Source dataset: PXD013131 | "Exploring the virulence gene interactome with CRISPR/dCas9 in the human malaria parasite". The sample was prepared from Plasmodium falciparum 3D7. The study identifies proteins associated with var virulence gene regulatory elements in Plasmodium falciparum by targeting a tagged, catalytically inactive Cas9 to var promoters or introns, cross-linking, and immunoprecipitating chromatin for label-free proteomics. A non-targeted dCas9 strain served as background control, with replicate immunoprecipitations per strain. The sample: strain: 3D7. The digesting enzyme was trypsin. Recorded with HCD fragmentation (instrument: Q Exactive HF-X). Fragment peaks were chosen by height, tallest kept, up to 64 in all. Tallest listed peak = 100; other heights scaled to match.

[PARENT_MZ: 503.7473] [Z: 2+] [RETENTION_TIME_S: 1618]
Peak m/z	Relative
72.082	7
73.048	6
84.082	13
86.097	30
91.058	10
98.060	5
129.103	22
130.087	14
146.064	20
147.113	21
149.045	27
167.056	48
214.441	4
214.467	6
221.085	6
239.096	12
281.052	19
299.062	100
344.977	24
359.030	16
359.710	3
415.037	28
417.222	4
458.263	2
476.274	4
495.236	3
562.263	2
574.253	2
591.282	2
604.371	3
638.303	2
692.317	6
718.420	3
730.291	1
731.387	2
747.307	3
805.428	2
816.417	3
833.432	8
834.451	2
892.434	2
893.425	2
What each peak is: y1 at 147.113, y4 at 476.274, y5 at 604.371, y6 at 718.420, y6^2 at 359.710, y7 at 833.432, y7^2 at 417.222, b6 at 747.307, y1-18 at 129.103, y1-17 at 130.087, y4-18 at 458.263, y7-17 at 816.417, a1 at 146.064, precursor-17^2 at 495.236, immonium K-17 at 84.082, immonium L/I at 86.097
Possible identities:
1) (ac)-MDNKESIK (99%)
Elemental formula: C41H71N11O16S
Calculated monoisotopic mass: 1005.4801 Da
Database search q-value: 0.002
From protein: 26S protease regulatory subunit 10B, putative (PF3D7_1306400, Q8IEQ1)
Location: 1-8
Precursor neutral mass: 1005.480 Da
Order not fixed by the main ion series: E5-S6